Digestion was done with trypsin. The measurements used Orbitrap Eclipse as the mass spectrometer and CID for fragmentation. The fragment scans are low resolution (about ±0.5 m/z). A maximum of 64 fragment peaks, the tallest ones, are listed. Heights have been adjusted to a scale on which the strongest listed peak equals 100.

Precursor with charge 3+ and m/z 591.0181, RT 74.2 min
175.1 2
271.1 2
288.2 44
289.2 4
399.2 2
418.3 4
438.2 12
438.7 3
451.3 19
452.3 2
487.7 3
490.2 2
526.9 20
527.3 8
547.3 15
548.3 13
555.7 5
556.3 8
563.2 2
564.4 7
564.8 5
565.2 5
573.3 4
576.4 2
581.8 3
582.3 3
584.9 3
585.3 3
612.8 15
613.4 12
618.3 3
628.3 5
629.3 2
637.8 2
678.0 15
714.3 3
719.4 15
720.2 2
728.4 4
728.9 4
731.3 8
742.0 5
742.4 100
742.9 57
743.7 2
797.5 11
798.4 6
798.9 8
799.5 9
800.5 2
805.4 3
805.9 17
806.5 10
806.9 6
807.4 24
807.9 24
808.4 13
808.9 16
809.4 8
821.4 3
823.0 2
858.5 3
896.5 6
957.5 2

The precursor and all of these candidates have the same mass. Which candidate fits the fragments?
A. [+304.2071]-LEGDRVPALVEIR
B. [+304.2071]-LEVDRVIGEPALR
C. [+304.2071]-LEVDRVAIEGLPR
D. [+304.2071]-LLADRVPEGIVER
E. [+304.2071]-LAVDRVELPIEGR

[+304.2071]-LEGDRVPALVEIR, choice A. Counting the matched b and y ions gives 17 for A, 10 for B, 6 for C, 8 for D and 3 for E.

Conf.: 99%
Ion assignments: 175.1: y_1 | 288.2: y_2 | 418.3: b_1 | 438.2: b_5^2+ | 526.9: y_9^2+ | 547.3: b_2 | 576.4: a_3 | 612.8: y_11^2+ | 719.4: b_4 | 720.2: b_4 iso1 | 742.4: b_11^2+ | 797.5: y_7 | 798.4: y_7 iso1 | 858.5: b_5-17 | 896.5: y_8